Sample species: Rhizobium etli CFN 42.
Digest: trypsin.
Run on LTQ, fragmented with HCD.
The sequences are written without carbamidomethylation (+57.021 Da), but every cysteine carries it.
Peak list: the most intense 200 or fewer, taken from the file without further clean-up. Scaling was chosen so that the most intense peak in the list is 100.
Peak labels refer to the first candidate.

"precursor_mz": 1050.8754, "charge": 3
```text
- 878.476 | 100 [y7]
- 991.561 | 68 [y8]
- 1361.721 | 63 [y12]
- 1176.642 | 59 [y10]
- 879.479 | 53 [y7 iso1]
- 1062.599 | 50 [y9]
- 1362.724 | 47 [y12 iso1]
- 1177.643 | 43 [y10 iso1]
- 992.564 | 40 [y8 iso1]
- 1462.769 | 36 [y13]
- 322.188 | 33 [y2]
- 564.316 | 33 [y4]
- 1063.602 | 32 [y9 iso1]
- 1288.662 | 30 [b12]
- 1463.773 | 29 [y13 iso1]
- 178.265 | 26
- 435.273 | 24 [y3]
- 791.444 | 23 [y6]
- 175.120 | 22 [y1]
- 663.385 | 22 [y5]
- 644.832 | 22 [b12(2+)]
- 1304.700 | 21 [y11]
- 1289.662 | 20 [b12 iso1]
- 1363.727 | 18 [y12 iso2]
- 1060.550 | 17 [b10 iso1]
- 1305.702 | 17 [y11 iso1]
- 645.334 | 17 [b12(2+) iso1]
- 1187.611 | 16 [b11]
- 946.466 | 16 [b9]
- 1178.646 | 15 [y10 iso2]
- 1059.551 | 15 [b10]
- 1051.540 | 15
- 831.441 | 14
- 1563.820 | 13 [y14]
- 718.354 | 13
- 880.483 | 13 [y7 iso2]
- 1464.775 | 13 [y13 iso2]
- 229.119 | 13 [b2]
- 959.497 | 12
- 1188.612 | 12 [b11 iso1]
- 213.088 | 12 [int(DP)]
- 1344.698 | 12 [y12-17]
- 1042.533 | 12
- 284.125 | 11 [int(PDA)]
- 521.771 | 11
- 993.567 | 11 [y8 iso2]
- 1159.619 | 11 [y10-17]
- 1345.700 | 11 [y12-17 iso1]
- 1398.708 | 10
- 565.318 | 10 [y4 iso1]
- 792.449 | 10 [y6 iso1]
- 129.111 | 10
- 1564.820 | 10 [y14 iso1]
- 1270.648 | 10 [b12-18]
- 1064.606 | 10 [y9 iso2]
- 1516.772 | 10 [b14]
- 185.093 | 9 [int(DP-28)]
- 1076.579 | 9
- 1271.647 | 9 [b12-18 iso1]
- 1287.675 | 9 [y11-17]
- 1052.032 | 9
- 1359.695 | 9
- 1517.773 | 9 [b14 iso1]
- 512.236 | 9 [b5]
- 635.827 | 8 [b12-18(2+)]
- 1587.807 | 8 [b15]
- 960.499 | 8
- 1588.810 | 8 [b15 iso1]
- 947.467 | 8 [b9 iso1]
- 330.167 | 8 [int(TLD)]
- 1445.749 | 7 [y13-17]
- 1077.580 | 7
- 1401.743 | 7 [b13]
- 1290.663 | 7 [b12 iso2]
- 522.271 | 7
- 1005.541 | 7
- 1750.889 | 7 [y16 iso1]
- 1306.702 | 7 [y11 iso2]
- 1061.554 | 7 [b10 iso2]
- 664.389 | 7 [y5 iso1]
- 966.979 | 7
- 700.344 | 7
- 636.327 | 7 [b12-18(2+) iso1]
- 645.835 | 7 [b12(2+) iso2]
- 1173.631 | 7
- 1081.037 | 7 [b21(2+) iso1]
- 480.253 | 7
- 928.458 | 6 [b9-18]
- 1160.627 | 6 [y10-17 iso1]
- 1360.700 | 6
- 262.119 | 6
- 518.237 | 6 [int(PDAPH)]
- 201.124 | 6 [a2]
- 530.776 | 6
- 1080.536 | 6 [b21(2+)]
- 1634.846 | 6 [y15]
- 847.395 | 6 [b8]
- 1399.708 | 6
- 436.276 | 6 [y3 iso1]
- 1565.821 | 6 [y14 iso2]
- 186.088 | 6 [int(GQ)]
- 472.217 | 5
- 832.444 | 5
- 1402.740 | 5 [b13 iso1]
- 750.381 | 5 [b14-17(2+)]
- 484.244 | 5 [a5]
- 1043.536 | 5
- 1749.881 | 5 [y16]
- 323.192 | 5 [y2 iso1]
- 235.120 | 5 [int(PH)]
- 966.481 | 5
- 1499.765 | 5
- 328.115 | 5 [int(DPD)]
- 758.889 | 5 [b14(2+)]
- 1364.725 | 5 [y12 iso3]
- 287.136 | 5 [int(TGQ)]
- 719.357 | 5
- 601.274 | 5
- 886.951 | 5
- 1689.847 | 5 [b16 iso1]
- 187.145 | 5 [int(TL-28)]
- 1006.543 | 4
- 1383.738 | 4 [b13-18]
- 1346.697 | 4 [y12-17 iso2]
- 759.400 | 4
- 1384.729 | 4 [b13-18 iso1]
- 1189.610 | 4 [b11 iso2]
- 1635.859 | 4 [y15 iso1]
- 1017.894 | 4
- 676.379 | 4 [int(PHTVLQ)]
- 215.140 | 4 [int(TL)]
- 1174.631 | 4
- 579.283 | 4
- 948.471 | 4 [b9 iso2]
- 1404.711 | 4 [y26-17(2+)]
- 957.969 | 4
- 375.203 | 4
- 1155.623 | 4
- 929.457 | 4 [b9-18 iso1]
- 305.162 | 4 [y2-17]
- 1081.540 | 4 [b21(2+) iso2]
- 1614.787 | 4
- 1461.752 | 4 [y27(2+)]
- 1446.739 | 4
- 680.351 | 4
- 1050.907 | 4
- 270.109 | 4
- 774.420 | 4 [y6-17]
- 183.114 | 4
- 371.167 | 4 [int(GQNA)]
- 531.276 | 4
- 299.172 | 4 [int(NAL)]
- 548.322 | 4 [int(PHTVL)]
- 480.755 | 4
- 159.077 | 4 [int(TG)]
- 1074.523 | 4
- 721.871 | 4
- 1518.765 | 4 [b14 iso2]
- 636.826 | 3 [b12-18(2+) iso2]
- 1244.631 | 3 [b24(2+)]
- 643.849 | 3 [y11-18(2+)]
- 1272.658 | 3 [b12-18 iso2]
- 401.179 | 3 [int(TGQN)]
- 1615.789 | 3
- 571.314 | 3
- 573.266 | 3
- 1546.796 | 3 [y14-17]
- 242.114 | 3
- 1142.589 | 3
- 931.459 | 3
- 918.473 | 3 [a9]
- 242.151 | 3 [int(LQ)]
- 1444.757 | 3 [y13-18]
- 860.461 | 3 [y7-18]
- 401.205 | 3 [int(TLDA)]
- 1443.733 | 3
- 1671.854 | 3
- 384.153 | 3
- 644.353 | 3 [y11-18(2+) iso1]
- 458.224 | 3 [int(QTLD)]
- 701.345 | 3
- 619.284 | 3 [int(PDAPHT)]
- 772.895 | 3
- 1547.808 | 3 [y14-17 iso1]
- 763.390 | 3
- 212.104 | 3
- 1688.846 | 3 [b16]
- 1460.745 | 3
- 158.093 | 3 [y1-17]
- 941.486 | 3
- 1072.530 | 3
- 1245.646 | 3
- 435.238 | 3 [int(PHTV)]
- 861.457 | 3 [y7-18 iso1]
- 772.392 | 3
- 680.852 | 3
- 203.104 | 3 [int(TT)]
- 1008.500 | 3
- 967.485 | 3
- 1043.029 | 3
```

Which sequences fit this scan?
1. LDPDAPHTVLQTLDATTGQNALSQVEIFR, almost certain, 99%

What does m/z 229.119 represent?
m/z 229.119 is labelled b2, which refers to the first 2 residues (LD), charge 1+.

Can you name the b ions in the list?
b2, b5, b8, b9, b10, b11, b12, b13, b14, b15, b16, b21 and b24.

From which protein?
Signal recognition particle receptor FtsY (ftsY, Q2K388), residues 432 to 460.

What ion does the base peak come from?
Identity of m/z 878.476: y7 - the last 7 residues (SQVEIFR), charge 1+.